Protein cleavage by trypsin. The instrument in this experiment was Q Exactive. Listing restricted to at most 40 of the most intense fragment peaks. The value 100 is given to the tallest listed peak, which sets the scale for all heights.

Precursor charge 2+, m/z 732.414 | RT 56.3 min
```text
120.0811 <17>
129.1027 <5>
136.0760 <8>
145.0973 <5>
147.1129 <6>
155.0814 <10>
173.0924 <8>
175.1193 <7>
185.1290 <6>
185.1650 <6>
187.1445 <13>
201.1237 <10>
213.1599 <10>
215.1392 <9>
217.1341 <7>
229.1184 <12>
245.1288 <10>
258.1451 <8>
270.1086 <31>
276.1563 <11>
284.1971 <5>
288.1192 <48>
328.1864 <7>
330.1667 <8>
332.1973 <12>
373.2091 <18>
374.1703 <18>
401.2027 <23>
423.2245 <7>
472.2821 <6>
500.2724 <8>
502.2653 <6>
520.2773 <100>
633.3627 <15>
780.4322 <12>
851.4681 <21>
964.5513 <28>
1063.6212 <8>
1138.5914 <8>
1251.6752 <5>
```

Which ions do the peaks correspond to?
147.11 (y1); 276.16 (y2); 423.22 (y3); 520.28 (y4); 633.36 (y5); 780.43 (y6); 851.47 (y7); 964.55 (y8); 1063.62 (y9); 173.09 (b2); 288.12 (b3); 401.20 (b4); 500.27 (b5); 129.10 (y1-H2O); 258.15 (y2-H2O); 502.27 (y4-H2O); 155.08 (b2-H2O); 270.11 (b3-H2O); 145.10 (a2); 373.21 (a4); 185.13 (int. LA); 185.17 (int. LV-CO); 201.12 (int. DL-CO); 213.16 (int. LV); 217.13 (int. PF-CO); 229.12 (int. DL); 245.13 (int. PF); 284.20 (int. VLA); 328.19 (int. DLV); 330.17 (int. TDL); 332.20 (int. LAF); 374.17 (int. PFE); 120.08 (immonium F)

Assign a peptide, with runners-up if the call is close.
ATDLVLAFLPFEK
Estimated confidence: 0.99

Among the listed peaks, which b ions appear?
b2, b3, b4 and b5.

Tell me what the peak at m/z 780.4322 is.
Ion y6 is the peak at m/z 780.4322: the last 6 residues (FLPFEK), charge 1+.